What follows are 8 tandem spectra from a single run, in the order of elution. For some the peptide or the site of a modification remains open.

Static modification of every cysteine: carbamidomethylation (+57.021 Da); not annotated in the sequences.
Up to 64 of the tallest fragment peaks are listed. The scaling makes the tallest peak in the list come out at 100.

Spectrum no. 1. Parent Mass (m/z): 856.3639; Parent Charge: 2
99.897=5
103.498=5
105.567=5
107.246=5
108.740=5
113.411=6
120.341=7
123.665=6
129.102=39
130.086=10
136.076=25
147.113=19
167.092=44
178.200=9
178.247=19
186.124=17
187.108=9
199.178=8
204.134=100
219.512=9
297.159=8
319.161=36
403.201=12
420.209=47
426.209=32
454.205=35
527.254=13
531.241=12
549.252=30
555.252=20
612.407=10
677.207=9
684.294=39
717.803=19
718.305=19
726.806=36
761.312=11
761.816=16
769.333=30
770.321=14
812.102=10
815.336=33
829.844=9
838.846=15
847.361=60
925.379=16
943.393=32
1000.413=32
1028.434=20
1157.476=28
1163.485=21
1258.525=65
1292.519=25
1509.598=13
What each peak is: nothing assigned
ID: unassigned

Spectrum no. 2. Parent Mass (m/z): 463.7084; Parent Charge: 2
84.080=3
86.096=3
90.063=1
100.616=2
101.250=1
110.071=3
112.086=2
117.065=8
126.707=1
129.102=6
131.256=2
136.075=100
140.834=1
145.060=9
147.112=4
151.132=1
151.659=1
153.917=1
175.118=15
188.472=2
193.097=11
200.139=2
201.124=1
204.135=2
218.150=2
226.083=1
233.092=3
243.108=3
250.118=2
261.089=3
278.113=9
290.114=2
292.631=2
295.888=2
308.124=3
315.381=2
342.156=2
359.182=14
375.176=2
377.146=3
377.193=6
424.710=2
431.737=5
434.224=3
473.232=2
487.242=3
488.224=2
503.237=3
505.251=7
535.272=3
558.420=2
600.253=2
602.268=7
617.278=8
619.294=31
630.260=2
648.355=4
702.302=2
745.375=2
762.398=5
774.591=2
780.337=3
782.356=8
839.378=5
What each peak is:
- y1, 175.12
- y2, 377.19
- y3, 505.25
- y4, 619.29
- y5, 782.36
- y6, 839.38
- b2, 145.06
- b3, 308.12
- y2-H2O, 359.18
- y3-H2O, 487.24
- y3-NH3, 488.22
- y4-NH3, 602.27
- b3-H2O, 290.11
- a2, 117.07
- int. NQ, 243.11
- int. YN-CO, 250.12
- int. YN, 278.11
- imm(R-NH3), 112.09
- imm(Y), 136.08
ID: SGYNQW(+15.99)R (90%)
Formula: C40H55N13O13
Calculated monoisotopic mass: 925.4042 Da
Intensity explained: 66%

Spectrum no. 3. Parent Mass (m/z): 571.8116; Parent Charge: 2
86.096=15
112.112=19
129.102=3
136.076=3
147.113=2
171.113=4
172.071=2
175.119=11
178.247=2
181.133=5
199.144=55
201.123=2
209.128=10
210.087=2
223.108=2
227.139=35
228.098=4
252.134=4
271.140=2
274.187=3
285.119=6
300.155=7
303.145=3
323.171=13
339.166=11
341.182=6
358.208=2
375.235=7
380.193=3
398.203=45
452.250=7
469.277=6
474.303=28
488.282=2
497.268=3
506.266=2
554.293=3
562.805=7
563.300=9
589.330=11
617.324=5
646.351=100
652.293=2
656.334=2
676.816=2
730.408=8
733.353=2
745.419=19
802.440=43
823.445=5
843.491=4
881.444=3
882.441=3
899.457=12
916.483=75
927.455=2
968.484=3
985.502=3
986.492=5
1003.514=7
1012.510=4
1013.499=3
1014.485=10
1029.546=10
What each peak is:
- y1, 175.12
- y2, 274.19
- y3, 375.24
- y4, 474.30
- y5, 589.33
- y6, 646.35
- y7, 745.42
- y8, 802.44
- y9, 916.48
- y10, 1003.51
- b2, 227.14
- b3, 341.18
- b4, 398.20
- b5, 497.27
- b6, 554.29
- y3-NH3, 358.21
- y9-NH3, 899.46
- y10-H2O, 985.50
- y10-NH3, 986.49
- b2-H2O, 209.13
- b3-H2O, 323.17
- b4-H2O, 380.19
- b7-NH3, 652.29
- a1, 112.11
- a2, 199.14
- a5, 469.28
- precursor-H2O++, 562.81
- precursor-NH3++, 563.30
- int. NG, 172.07
- int. VT, 201.12
- int. NGV, 271.14
- imm(L/I), 86.10
ID: (+26.02)-LSNGVGDVTVR (85%); else anything else (15%)
Calculated monoisotopic mass: 1141.6091 Da
Intensity explained: 81%

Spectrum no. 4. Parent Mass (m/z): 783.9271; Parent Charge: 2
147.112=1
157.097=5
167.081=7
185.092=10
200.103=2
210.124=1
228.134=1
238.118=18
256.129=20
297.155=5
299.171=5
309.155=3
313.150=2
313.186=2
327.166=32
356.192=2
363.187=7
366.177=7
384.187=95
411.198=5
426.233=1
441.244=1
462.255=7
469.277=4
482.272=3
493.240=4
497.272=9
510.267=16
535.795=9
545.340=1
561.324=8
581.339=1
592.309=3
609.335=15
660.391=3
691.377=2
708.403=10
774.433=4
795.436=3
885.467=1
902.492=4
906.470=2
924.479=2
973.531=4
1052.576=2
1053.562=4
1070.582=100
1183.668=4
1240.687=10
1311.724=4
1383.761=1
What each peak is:
- y1, 147.11
- y3, 363.19
- y4, 462.26
- y5, 561.32
- y6, 660.39
- y7, 774.43
- y8, 902.49
- y9, 973.53
- y10, 1070.58
- y10++, 535.80
- y11, 1183.67
- y12, 1240.69
- y13, 1311.72
- b2, 185.09
- b3, 256.13
- b4, 327.17
- b5, 384.19
- b6, 497.27
- y8-NH3, 885.47
- y10-H2O, 1052.58
- y10-NH3, 1053.56
- b2-H2O, 167.08
- b3-H2O, 238.12
- b4-H2O, 309.16
- b5-H2O, 366.18
- a2, 157.10
- a3, 228.13
- a4, 299.17
- a5, 356.19
- a6, 469.28
- int. AQ, 200.10
- int. PAQ, 297.16
- int. NVV, 313.19
- int. PAQN, 411.20
- int. QNVV, 441.24
- int. PAQNV, 510.27
- int. PAQNVV, 609.34
ID: (+26.02)-ASAAGLPAQNVVVSEK (85%); else anything else (15%)
Calculated monoisotopic mass: 1565.8413 Da
Intensity explained: 92%

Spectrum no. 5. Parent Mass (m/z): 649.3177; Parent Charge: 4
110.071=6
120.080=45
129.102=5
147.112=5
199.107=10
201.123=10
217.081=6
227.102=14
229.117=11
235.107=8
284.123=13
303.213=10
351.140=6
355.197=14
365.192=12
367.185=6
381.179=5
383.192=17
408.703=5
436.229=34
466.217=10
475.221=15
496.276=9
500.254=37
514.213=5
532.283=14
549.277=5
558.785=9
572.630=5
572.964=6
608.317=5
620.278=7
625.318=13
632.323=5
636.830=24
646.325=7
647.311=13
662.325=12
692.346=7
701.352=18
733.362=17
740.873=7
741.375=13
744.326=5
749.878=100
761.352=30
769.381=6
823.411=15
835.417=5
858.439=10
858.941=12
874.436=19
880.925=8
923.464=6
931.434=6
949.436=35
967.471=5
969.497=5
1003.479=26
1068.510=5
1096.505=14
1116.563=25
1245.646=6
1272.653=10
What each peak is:
- y1, 147.11
- y2, 303.21
- y4, 532.28
- y5, 647.31
- y6, 761.35
- y6++, 381.18
- y7, 874.44
- y8, 1003.48
- y9, 1116.56
- y9++, 558.79
- y10++, 608.32
- y11, 1272.65
- y11++, 636.83
- y12++, 701.35
- y13++, 749.88
- y13+++, 500.25
- y14++, 823.41
- y14+++, 549.28
- y15++, 880.93
- b3, 365.19
- b4, 436.23
- b6, 662.33
- b7, 733.36
- b7++, 367.19
- b9, 949.44
- b9++, 475.22
- b10, 1096.51
- y1-H2O, 129.10
- y6-NH3, 744.33
- y12-H2O++, 692.35
- y13-H2O++, 740.87
- b8-H2O++, 408.70
- b9-H2O++, 466.22
- a10, 1068.51
- int. PE-CO, 199.11
- int. TD, 217.08
- int. PE, 227.10
- int. PEG, 284.12
- int. PEGV, 383.19
- int. PEGVI, 496.28
- int. PEATD, 514.21
- int. PEGVIE, 625.32
- imm(H), 110.07
- imm(F), 120.08
ID: LNHAPEATDFPEGVIELNN(+0.98)NDRK (75%); else LNHAPEATDFPEGVIELN(+0.98)NNDRK (20%)
The doubt is over which residue is modified.

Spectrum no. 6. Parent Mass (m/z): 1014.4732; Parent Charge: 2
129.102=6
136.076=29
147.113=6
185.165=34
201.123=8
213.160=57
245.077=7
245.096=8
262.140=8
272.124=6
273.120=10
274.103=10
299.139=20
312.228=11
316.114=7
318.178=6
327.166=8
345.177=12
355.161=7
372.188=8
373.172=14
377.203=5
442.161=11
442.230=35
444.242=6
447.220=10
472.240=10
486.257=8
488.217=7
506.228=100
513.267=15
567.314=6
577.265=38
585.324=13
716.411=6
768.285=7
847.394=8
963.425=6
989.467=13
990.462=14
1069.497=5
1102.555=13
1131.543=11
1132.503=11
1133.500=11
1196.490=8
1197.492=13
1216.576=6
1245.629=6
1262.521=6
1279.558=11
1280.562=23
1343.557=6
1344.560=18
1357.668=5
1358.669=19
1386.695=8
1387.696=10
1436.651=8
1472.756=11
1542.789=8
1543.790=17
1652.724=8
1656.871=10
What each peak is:
- y1, 147.11
- y3, 318.18
- y4, 447.22
- y9, 989.47
- y10, 1102.56
- y13, 1386.70
- b3, 442.16
- y1-H2O, 129.10
- a2, 299.14
- imm(Y), 136.08
- y9 M+1, 990.46
- y13 M+1, 1387.70
ID: YYDEAGNLIN(-17.03)GQFIENGK (30%); else YYDEAGNLINGQ(-17.03)FIENGK (10%); else anything else (60%)
The doubt is over which residue is modified.

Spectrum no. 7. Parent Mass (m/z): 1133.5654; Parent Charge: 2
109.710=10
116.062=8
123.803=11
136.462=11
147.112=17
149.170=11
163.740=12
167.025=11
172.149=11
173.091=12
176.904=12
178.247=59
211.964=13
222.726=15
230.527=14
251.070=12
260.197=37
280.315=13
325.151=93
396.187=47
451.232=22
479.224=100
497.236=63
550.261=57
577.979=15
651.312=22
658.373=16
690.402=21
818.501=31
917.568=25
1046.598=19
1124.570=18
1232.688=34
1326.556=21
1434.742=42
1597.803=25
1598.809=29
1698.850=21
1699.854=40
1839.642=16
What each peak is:
- y1, 147.11
- y2, 260.20
- y6, 690.40
- y7, 818.50
- y8, 917.57
- y9, 1046.60
- y10, 1232.69
- y12, 1434.74
- y13, 1597.80
- y14, 1698.85
- b4, 325.15
- b5, 396.19
- b6, 497.24
- b6-H2O, 479.22
- b7-H2O, 550.26
- b8-H2O, 651.31
- precursor-H2O++, 1124.57
- int. AT, 173.09
- y13 M+1, 1598.81
- y14 M+1, 1699.85
ID: IN(-17.03)GGATATYSDWEVKTDTIIK (70%); else anything else (30%)

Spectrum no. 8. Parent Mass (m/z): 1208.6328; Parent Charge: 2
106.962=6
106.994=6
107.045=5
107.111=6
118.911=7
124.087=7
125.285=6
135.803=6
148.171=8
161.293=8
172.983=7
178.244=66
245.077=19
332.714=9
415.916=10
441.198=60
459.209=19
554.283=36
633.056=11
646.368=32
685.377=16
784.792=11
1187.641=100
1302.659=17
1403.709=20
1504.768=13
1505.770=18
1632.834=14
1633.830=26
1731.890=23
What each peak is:
- y5, 646.37
- y10, 1187.64
- y11, 1302.66
- y12, 1403.71
- y13, 1504.77
- y14, 1632.83
- y15, 1731.89
- b2, 245.08
- b4, 459.21
- b6, 685.38
- b4-H2O, 441.20
- b5-H2O, 554.28
- y13 M+1, 1505.77
- y14 M+1, 1633.83
ID: DELTILVQTTDPLTSE(+14.02)PFNLR (35%); else anything else (65%)

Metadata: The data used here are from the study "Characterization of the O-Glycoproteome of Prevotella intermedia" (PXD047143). Source organism: Prevotella intermedia ATCC 25611 = DSM 20706. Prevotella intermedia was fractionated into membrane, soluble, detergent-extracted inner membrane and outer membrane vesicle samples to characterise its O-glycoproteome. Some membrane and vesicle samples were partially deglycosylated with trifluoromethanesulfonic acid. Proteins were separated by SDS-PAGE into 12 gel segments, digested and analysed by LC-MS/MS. Experimental condition: strain: ATCC 25611. Protein cleavage by trypsin. Instrument = Orbitrap Fusion Lumos.